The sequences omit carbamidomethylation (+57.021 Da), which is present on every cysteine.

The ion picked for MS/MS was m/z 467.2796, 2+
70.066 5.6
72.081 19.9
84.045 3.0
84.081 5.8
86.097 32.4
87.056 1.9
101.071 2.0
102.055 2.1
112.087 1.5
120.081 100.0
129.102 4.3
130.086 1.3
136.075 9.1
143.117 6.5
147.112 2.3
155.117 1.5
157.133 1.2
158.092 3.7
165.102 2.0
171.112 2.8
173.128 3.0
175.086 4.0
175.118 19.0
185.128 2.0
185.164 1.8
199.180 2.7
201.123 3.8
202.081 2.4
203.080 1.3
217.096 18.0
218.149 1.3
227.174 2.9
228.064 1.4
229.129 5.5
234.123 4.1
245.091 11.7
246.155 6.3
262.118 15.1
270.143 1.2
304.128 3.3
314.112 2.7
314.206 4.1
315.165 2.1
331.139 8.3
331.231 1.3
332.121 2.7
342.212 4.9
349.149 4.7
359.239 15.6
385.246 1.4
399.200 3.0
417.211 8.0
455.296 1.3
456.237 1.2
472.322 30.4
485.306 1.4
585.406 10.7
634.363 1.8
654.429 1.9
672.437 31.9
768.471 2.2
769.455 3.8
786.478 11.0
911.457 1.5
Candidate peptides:
1) FNSLILAR [99%]
Calculated monoisotopic mass: 932.5444 Da
Precursor mass error: +0.3 ppm
Bonds covered: 7 of 7
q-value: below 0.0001
Protein's organism: Phaeodactylum tricornutum
Observed mass: 932.545 Da
Residues the ladder does not order: none
Annotation:
- 175.118: y1 +R
- 246.155: y2 +A
- 359.239: y3 +L
- 472.322: y4 +I
- 585.406: y5 +L
- 672.437: y6 +S
- 786.478: y7 +N
- 262.118: b2 +FN
- 349.149: b3 +S
- 158.092: y1-NH3
- 229.129: y2-NH3
- 342.212: y3-NH3
- 455.296: y4-NH3
- 654.429: y6-H2O
- 768.471: y7-H2O
- 769.455: y7-NH3
- 245.091: b2-NH3
- 331.139: b3-H2O
- 332.121: b3-NH3
- 234.123: a2
- 157.133: int(LA-CO)
- 173.128: int(SL-CO)
- 185.128: int(LA)
- 199.180: int(LI-CO)
- 201.123: int(SL)
- 202.081: int(NS)
- 227.174: int(LI)
- 314.206: int(SLI)
- 315.165: int(NSL)
- 86.097: L/I immonium
- 87.056: N immonium
- 112.087: R-NH3 immonium
- 120.081: F immonium

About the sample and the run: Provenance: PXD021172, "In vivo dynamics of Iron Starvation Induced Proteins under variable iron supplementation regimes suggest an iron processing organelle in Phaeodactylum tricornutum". The sample was sourced from Phaeodactylum tricornutum. Sample conditions: material: cells. The protease here was trypsin. Acquisition was done on Q Exactive Plus.